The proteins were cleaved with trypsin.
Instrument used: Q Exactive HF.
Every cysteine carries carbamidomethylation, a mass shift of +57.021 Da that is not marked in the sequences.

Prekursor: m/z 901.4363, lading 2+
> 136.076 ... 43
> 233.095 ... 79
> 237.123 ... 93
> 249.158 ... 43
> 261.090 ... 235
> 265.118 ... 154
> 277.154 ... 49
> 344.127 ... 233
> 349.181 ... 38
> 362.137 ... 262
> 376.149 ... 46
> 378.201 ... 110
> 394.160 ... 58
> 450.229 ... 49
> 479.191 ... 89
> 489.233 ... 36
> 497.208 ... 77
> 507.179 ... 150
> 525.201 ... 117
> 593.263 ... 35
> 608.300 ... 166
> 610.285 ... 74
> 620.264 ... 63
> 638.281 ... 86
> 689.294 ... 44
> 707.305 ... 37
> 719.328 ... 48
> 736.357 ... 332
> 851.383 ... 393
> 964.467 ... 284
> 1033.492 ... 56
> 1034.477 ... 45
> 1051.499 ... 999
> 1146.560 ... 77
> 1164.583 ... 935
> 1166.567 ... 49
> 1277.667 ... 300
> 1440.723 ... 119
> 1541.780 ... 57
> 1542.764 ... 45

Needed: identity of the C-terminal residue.
Residue: arginine (R).

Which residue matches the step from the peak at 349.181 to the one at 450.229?
A residue mass of 101.048, that of threonine (T), matches the observed gap of 101.048.

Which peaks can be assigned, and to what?
349.18 y3; 450.23 y4; 608.30 y6; 736.36 y7; 851.38 y8; 964.47 y9; 1051.50 y10; 1164.58 y11; 1277.67 y12; 1440.72 y13; 1541.78 y14; 261.09 b2; 362.14 b3; 525.20 b4; 638.28 b5; 719.33 y7-NH3; 1033.49 y10-H2O; 1034.48 y10-NH3; 344.13 b3-H2O; 233.10 a2; 497.21 a4; 610.29 a5; 237.12 TY-CO internal; 249.16 YI-CO internal; 265.12 TY internal; 277.15 YI internal; 376.15 ETY-H2O internal; 378.20 TYI internal; 394.16 ETY internal; 136.08 imm(Y)

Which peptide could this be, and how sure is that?
METYILSLDQGTTSSR
How sure: very high
Runners-up: nothing close

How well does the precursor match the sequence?
The mass error is +0.9 ppm, as the calculated m/z is 901.4355.

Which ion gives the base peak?
Ion: y10. m/z: 1051.499. Corresponds to the last 10 residues (SLDQGTTSSR), charge 1+.

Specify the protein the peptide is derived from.
Glycerol kinase (glpK, A0ABM5LU50), residues 1 to 16.

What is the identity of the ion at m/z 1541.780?
The peak at m/z 1541.780 belongs to y14, i.e. the last 14 residues (TYILSLDQGTTSSR), charge 1+.